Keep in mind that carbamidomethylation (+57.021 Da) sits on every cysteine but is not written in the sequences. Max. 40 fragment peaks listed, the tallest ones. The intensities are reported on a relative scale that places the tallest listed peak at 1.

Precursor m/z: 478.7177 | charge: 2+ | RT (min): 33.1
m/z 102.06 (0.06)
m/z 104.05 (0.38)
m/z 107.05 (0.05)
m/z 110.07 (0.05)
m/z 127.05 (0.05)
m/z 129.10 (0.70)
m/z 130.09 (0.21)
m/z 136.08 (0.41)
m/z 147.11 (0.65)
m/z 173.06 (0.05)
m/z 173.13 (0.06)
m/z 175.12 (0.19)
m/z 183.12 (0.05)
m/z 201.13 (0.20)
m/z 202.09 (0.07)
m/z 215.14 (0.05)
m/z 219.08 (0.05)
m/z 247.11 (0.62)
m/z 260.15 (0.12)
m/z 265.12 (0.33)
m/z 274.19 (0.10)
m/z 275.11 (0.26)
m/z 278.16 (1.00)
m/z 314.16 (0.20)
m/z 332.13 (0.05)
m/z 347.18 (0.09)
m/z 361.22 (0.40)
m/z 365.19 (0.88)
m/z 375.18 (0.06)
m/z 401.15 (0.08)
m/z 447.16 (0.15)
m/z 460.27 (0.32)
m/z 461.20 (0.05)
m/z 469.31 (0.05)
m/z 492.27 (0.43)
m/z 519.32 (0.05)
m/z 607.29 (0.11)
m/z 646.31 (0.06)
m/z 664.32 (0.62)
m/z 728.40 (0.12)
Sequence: EYGDMSVR
Conf.: very strong, 99%
Other candidates: none
Modified residues: none
Bonds covered: 6 of 7
Peak annotations: 102.06 a1; 104.05 immonium M; 136.08 immonium Y; 175.12 y1; 265.12 a2; 274.19 y2; 275.11 b2-H2O; 332.13 b3-H2O; 361.22 y3; 447.16 b4-H2O; 492.27 y4; 607.29 y5; 646.31 y6-H2O; 664.32 y6

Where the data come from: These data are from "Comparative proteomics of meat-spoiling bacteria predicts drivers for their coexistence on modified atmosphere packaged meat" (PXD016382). Sample details: material: bacterial cells; medium: meat simulation medium; time: exponential growth phase. Peptides were produced with trypsin as the protease. Fragment spectra were generated by HCD and measured on Q Exactive HF-X.